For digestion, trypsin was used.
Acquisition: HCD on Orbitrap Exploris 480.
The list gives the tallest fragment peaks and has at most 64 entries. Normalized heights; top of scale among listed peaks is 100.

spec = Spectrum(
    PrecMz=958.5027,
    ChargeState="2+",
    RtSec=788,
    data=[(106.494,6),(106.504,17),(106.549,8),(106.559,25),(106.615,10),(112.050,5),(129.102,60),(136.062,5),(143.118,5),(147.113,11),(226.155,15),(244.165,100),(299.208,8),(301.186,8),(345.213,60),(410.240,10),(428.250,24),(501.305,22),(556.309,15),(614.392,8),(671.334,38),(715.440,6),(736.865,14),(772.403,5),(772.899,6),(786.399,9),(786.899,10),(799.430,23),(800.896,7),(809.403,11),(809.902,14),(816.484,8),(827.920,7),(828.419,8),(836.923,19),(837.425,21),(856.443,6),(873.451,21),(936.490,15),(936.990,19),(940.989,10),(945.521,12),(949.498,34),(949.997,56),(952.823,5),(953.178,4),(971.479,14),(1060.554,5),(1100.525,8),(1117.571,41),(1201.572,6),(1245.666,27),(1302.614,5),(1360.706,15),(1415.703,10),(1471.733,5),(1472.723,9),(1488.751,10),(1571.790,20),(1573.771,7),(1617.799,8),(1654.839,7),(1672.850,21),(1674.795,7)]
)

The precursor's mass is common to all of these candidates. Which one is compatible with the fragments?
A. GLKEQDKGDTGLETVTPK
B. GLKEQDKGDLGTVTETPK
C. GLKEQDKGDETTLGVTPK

(C)
Ion matches (b and y): 25 for A, 23 for B and 33 for C.

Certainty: 0.99
Assignments:
* 244.165 = y2
* 129.102 = y1-H2O
* 345.213 = y3
* 949.997 = prec-NH3(2+)
* 1117.571 = y11
* 671.334 = b6
* 949.498 = prec-H2O(2+)
* 1245.666 = y12
* 428.250 = b4
* 799.430 = b7
* 501.305 = y5
* 873.451 = y16(2+)
* 837.425 = b16(2+)+i
* 1672.850 = b16
* 1571.790 = b15
* 836.923 = b16(2+)
* 1360.706 = y13
* 556.309 = b5
* 226.155 = y2-H2O
* 736.865 = b14(2+)
* 809.902 = y15(2+)+i
* 971.479 = b9
* 945.521 = y9
* 809.403 = y15(2+)
* 147.113 = y1
* 410.240 = b4-H2O
* 1488.751 = y14
* 1415.703 = b13
* 786.899 = b15(2+)+i
* 1472.723 = b14
* 786.399 = b15(2+)
* 1100.525 = b10
* 816.484 = y8
* 1617.799 = y15
* 828.419 = b16-NH3(2+)
* 614.392 = y6
* 299.208 = b3
* 827.920 = b16-H2O(2+)
* 800.896 = y15-NH3(2+)
* 1654.839 = b16-H2O
* 715.440 = y7
* 1201.572 = b11
* 856.443 = b8
* 1060.554 = y10
* 1471.733 = y14-NH3
* 1302.614 = b12
* 143.118 = a2